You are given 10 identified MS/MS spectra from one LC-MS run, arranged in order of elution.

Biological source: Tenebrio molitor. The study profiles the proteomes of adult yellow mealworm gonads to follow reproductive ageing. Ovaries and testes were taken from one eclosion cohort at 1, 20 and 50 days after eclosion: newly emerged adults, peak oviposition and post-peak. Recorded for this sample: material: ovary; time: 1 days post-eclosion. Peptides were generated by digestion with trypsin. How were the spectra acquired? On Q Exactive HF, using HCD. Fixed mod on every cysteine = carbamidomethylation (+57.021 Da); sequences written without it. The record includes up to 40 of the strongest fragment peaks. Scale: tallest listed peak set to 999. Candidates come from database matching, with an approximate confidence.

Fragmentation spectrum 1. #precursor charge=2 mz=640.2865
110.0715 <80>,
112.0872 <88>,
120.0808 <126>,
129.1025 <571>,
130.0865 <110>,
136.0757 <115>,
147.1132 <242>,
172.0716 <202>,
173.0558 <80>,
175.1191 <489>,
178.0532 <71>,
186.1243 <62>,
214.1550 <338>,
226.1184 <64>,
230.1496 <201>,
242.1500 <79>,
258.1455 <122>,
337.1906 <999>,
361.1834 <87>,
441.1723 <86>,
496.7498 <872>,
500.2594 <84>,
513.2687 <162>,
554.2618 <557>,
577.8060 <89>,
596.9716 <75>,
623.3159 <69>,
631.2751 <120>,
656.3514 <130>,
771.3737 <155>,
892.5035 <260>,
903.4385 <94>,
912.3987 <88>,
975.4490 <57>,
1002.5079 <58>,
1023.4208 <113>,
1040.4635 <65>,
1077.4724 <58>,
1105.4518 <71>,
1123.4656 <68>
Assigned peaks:
* 175.1191 = y1 +R
* 361.1834 = y3 +GE
* 337.1906 = y6++ +GVR
* 496.7498 = y9++ +GFD
* 554.2618 = y10++ +D
* 173.0558 = b2 +GD
* 1105.4518 = b11
* 500.2594 = y4-NH3
* 656.3514 = y6-NH3
* 771.3737 = y7-NH3
* 112.0872 = immonium R-NH3
* 120.0808 = immonium F
Candidate: GDDGFDGVRGER (highly likely)
Precursor error: -0.3 ppm | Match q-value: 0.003 | Protein: Eukaryotic translation initiation factor 3 subunit H (GEV33_011822, A0A8J6HAS0) | Organism: Tenebrio molitor

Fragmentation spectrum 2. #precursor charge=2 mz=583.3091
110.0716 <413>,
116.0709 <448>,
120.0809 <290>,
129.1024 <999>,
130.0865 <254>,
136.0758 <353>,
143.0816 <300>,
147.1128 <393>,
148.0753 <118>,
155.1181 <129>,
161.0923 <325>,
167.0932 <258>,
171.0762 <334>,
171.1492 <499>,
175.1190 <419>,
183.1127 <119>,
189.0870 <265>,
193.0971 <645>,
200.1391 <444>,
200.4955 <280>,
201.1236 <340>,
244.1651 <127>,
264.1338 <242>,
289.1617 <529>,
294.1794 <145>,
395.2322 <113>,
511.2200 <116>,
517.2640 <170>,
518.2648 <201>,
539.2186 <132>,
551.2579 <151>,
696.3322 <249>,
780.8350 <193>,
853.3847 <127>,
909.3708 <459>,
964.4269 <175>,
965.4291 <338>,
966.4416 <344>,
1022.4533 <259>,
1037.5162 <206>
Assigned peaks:
* 147.1128 = y1 +K
* 294.1794 = y2 +F
* 395.2322 = y3 +T
* 853.3847 = y7
* 1037.5162 = y9 +AL
* 200.1391 = b2 +KA
* 129.1024 = y1-H2O
* 130.0865 = y1-NH3
* 183.1127 = b2-NH3
* 120.0809 = immonium F
Candidate: KALDEDVTFK (almost certain)
Precursor error: +0.9 ppm | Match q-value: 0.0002 | Protein: Uncharacterized protein (GEV33_004655, A0A8J6LMG0) | Organism: Tenebrio molitor

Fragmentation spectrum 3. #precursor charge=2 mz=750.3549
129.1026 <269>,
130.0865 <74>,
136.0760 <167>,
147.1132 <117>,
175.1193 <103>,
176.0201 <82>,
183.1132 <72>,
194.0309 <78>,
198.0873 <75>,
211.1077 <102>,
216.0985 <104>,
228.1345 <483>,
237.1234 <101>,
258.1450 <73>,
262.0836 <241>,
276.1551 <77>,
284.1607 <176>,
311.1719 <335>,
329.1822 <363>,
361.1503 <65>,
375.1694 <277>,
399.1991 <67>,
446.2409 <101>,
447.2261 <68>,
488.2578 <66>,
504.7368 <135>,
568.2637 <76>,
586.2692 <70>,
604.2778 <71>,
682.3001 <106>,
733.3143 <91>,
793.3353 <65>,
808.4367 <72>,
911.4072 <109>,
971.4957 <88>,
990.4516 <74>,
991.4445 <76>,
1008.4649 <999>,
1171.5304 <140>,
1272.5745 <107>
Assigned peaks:
* 147.1132 = y1 +K
* 276.1551 = y2 +E
* 568.2637 = y4 +YE
* 682.3001 = y5 +N
* 911.4072 = y7 +TQ
* 1008.4649 = y8 +P
* 504.7368 = y8++
* 1171.5304 = y9 +Y
* 586.2692 = y9++
* 1272.5745 = y10 +T
* 228.1345 = b2 +IN
* 329.1822 = b3 +T
* 129.1026 = y1-H2O
* 130.0865 = y1-NH3
* 258.1450 = y2-H2O
* 793.3353 = y6-NH3
* 990.4516 = y8-H2O
* 991.4445 = y8-NH3
* 211.1077 = b2-NH3
* 311.1719 = b3-H2O
* 198.0873 = internal NT-H2O
* 216.0985 = internal NT
* 604.2778 = internal PTQNY
* 733.3143 = internal PTQNYE
* 136.0760 = immonium Y
Candidate: INTYPTQNYEEK (almost certain)
Precursor error: +0.8 ppm | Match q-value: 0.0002 | Protein: FAS1 domain-containing protein (GEV33_005403, A0A8J6LCP7) | Organism: Tenebrio molitor

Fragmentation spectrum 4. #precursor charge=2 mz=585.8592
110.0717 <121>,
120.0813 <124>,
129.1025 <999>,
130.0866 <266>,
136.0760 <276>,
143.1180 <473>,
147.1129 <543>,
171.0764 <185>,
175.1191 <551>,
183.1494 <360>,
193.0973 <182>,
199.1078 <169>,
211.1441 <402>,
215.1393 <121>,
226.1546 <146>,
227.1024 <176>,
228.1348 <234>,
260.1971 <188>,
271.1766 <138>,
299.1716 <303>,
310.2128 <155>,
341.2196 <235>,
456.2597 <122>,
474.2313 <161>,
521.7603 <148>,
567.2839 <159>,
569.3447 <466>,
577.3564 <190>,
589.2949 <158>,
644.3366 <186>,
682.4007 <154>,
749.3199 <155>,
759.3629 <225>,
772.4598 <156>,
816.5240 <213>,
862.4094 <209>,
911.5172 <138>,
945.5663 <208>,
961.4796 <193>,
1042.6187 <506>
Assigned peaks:
* 147.1129 = y1 +K
* 260.1971 = y2 +I
* 816.5240 = y7
* 945.5663 = y8 +E
* 1042.6187 = y9 +P
* 226.1546 = b2 +KP
* 682.4007 = b6
* 911.5172 = b8 +QT
* 456.2597 = b8++
* 129.1025 = y1-H2O
* 130.0866 = y1-NH3
* 577.3564 = precursor-NH3++
Candidate: KPETLLQTIK (almost certain)
Precursor error: +1.6 ppm | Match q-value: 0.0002 | Protein: Regucalcin (GEV33_010963, A0A8J6HCQ4) | Organism: Tenebrio molitor

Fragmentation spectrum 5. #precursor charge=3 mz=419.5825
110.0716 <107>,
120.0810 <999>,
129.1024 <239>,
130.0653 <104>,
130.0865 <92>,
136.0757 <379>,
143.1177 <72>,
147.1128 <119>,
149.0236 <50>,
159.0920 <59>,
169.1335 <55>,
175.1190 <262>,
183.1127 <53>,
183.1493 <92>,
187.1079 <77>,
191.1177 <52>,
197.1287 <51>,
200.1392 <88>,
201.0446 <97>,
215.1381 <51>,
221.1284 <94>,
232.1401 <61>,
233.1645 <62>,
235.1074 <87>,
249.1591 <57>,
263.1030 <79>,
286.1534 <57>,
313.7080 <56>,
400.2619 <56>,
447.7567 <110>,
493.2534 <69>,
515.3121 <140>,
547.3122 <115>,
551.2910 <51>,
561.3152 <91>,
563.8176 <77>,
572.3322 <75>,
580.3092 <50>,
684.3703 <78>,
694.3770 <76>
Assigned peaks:
* 175.1190 = y1 +R
* 400.2619 = y6++
* 515.3121 = y8++ +TE
* 572.3322 = y9++ +N
* 563.8176 = y9-NH3++
* 200.1392 = a2
Candidate: LNTEILELRR (highly likely)
Precursor error: +0.7 ppm | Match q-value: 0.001 | Protein: FYVE-type domain-containing protein (GEV33_009311, A0A8J6HFZ8) | Organism: Tenebrio molitor

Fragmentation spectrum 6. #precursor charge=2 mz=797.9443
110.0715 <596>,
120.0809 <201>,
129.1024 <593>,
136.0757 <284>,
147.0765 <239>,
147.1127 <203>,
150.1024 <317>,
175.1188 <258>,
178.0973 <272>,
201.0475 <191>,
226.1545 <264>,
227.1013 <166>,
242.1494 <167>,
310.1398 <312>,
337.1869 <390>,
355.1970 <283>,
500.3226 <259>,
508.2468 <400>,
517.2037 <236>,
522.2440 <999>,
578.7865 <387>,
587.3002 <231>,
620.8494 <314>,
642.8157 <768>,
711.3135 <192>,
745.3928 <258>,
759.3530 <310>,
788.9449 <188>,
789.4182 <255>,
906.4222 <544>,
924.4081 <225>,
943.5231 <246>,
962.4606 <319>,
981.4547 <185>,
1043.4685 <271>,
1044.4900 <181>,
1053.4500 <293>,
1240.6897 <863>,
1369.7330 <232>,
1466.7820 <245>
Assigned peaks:
* 175.1188 = y1 +R
* 943.5231 = y8
* 1240.6897 = y11 +PTV
* 620.8494 = y11++
* 1369.7330 = y12 +E
* 1466.7820 = y13 +P
* 226.1545 = b2 +KP
* 355.1970 = b3 +E
* 337.1869 = b3-H2O
* 788.9449 = precursor-H2O++
Candidate: KPEPTVNEGELLIR (highly likely)
Precursor error: +0.9 ppm | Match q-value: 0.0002 | Protein: Enoyl reductase (ER) domain-containing protein (GEV33_014167, A0A8J6H7D6) | Organism: Tenebrio molitor

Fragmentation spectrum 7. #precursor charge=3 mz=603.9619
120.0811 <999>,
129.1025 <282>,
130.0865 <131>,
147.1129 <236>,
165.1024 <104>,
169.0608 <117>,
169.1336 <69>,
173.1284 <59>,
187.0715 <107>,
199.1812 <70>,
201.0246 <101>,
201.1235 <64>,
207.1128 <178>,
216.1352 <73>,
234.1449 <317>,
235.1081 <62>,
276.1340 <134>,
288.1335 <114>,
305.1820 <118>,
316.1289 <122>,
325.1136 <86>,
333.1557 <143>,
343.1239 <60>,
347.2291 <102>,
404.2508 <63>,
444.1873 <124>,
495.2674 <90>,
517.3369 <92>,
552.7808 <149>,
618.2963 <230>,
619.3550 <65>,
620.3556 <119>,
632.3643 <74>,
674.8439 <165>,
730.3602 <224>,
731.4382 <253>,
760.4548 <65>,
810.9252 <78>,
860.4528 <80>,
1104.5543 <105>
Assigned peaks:
* 147.1129 = y1 +K
* 234.1449 = y2 +S
* 347.2291 = y3 +I
* 517.3369 = y5 +GI
* 632.3643 = y6 +D
* 760.4548 = y7 +K
* 495.2674 = y9++ +ND
* 1104.5543 = y10 +D
* 552.7808 = y10++
* 618.2963 = y11++ +M
* 674.8439 = y12++ +L
* 187.0715 = b2 +EG
* 129.1025 = y1-H2O
* 130.0865 = y1-NH3
* 216.1352 = y2-H2O
* 730.3602 = y13-NH3++
* 169.0608 = b2-H2O
* 316.1289 = b3-H2O
* 444.1873 = b4-H2O
* 173.1284 = internal IS-CO
* 201.1235 = internal IS
* 276.1340 = internal FQ
* 333.1557 = internal GFQ
* 120.0811 = immonium F
Candidate: EGFQLMDNDKDGIISK (almost certain)
Precursor error: +1.3 ppm | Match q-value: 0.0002 | Protein: EF-hand domain-containing protein (GEV33_003189, A0A8J6HQ82) | Organism: Tenebrio molitor

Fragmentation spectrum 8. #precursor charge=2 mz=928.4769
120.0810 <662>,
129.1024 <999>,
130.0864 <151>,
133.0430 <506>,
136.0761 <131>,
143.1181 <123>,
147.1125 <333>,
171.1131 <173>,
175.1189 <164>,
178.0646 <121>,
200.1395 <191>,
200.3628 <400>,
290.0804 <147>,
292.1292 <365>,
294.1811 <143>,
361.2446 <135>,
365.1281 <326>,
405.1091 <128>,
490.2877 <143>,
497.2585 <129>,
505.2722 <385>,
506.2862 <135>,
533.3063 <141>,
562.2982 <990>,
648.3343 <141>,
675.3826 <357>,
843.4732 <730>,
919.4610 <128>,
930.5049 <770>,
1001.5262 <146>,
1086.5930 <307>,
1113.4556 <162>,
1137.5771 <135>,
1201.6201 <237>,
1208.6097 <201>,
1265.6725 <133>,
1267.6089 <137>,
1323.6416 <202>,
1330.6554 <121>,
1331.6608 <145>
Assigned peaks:
* 147.1125 = y1 +K
* 361.2446 = y3 +TI
* 490.2877 = y4 +E
* 1137.5771 = y10
* 1208.6097 = y11 +A
* 1323.6416 = y12 +D
* 533.3063 = b5
* 648.3343 = b6 +D
* 129.1024 = y1-H2O
* 130.0864 = y1-NH3
* 919.4610 = precursor-H2O++
* 292.1292 = internal SGF
* 120.0810 = immonium F
Candidate: KSGFIDASGEFQVETIK (almost certain)
Precursor error: +1.6 ppm | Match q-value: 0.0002
Probably mixed in: FGCCEDGVSPALGPNFK/2 at m/z 927.91, with y2 294.1811, b3 365.1281, y5 562.2982, y6 675.3826, y8 843.4732, y9 930.5049, y11 1086.5930, y12 1201.6201, y13 1330.6554

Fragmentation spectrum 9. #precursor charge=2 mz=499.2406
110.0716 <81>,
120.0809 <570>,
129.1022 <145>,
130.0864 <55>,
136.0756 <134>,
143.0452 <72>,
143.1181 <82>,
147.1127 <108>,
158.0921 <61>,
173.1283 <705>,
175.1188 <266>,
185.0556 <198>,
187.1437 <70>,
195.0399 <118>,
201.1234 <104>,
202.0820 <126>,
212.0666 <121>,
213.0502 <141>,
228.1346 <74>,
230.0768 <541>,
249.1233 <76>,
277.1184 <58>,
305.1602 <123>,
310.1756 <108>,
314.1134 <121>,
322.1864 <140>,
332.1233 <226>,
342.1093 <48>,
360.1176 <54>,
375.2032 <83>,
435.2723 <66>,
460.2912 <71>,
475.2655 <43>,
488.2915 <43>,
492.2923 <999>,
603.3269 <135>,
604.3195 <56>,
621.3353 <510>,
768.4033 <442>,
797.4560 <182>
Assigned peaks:
* 175.1188 = y1 +R
* 322.1864 = y2 +F
* 435.2723 = y3 +L
* 492.2923 = y4 +G
* 621.3353 = y5 +E
* 768.4033 = y6 +F
* 230.0768 = b2 +DN
* 158.0921 = y1-NH3
* 305.1602 = y2-NH3
* 475.2655 = y4-NH3
* 603.3269 = y5-H2O
* 212.0666 = b2-H2O
* 213.0502 = b2-NH3
* 360.1176 = b3-NH3
* 202.0820 = a2
* 249.1233 = internal FE-CO
* 277.1184 = internal FE
* 120.0809 = immonium F
Candidate: DNFEGLFR (almost certain)
Precursor error: +0.2 ppm | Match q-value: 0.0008 | Protein: E1 ubiquitin-activating enzyme (GEV33_010081, A0A8J6H6A9) | Organism: Tenebrio molitor

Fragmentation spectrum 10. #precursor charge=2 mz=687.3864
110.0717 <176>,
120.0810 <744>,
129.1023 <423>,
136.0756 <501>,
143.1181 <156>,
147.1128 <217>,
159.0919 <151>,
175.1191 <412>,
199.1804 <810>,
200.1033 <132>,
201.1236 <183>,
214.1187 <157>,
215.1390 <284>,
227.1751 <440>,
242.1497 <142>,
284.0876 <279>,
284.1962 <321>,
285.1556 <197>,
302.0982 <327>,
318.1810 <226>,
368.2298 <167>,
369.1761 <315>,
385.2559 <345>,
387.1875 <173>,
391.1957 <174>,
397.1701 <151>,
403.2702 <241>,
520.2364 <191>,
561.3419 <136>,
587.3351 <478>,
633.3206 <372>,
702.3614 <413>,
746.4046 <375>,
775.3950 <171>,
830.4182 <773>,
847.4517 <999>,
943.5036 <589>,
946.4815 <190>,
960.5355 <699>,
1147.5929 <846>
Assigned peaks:
* 175.1191 = y1 +R
* 385.2559 = y3 +PL
* 587.3351 = y5 +AM
* 702.3614 = y6 +D
* 830.4182 = y7 +Q
* 943.5036 = y8 +I
* 1147.5929 = y10 +GF
* 227.1751 = b2 +LL
* 284.1962 = b3 +G
* 368.2298 = y3-NH3
* 199.1804 = a2
* 242.1497 = internal IQ
* 318.1810 = internal LGF
* 120.0810 = immonium F
Candidate: LLGFIQDAMPLR (almost certain)
Precursor error: +3.3 ppm | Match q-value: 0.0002 | Protein: CRAL-TRIO domain-containing protein (GEV33_010640, A0A8J6L9N4) | Organism: Tenebrio molitor